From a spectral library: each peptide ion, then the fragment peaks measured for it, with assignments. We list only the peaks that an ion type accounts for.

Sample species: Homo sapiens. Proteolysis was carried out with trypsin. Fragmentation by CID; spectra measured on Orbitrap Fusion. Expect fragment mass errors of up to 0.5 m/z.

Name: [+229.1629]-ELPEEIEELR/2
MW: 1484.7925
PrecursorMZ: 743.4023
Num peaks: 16
331.18 188 a1
359.22 589 b1
444.31 194 a2
472.31 523 b2
473.33 199 b2 M+1
659.43 396 y5
698.42 222 b4
699.41 121 b4 M+1
734.60 519 p-18^2
788.51 174 y6
827.43 257 b5
940.52 190 b6
1014.51 999 y8
1015.52 315 y8 M+1
1127.62 241 y9
1311.69 255 b9
Confidence: 0.99

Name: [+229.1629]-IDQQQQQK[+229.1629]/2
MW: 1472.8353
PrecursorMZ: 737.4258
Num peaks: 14
343.34 279 b1
376.26 418 y1
458.25 999 b2
714.31 195 b4
728.27 283 p-18^2
760.50 171 y4
825.48 233 b5-17
842.31 183 b5
999.51 236 y6-17
1016.58 704 y6
1017.65 270 y6 M+1
1098.62 299 b7
1131.58 549 y7
1132.57 259 y7 M+1
Confidence: 0.99

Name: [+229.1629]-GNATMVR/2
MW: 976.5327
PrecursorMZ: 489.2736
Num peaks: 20
158.05 129 y1-17
175.06 437 y1
257.16 150 y2-17
287.07 81 b1
388.22 99 y3-17
401.27 122 b2
480.48 629 p-18^2
506.34 52 y4
555.32 146 b4-18
573.37 446 b4
574.39 93 b4 M+1
577.34 64 y5
676.37 70 a5
686.37 76 b5-18
691.38 51 y6
704.37 999 b5
705.43 227 b5 M+1
775.43 110 a6
803.42 567 b6
804.43 225 b6 M+1
Confidence: 0.99